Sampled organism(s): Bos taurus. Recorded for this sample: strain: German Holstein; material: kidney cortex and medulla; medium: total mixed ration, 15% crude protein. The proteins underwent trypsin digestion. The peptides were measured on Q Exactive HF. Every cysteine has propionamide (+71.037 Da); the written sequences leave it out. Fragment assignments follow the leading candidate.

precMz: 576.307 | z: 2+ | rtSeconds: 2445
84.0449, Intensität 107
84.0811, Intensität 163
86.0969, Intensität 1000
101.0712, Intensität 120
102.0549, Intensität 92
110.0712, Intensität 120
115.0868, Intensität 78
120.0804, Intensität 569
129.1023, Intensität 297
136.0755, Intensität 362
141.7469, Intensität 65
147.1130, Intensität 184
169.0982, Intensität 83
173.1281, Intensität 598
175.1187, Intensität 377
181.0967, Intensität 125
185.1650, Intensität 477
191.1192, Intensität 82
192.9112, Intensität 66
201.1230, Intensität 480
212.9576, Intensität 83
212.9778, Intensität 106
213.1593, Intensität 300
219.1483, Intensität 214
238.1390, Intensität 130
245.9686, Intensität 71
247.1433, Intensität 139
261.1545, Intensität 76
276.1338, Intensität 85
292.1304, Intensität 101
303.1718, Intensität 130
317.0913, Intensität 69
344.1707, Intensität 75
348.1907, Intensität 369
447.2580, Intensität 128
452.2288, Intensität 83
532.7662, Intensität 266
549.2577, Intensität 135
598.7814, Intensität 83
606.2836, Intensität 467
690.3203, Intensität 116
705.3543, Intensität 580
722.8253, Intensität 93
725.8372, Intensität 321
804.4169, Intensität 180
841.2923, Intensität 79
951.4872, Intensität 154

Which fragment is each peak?
147.1130 = y1, 261.1545 = y3, 549.2577 = y7, 606.2836 = y8, 705.3543 = y9, 951.4872 = y11, 201.1230 = b2, 348.1907 = b3, 447.2580 = b4, 804.4169 = b9, 129.1023 = y1-18, 344.1707 = y9-18^2, 173.1281 = a2, 219.1483 = internal FV-28, 247.1433 = internal FV, 84.0811 = K-17 immonium, 86.0969 = L/I immonium, 120.0804 = F immonium

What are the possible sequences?
SIFVVGSGGSGGK
Match probability: 99%

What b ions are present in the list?
b2, b3, b4 and b9.

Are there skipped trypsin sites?
Missed cleavages: none.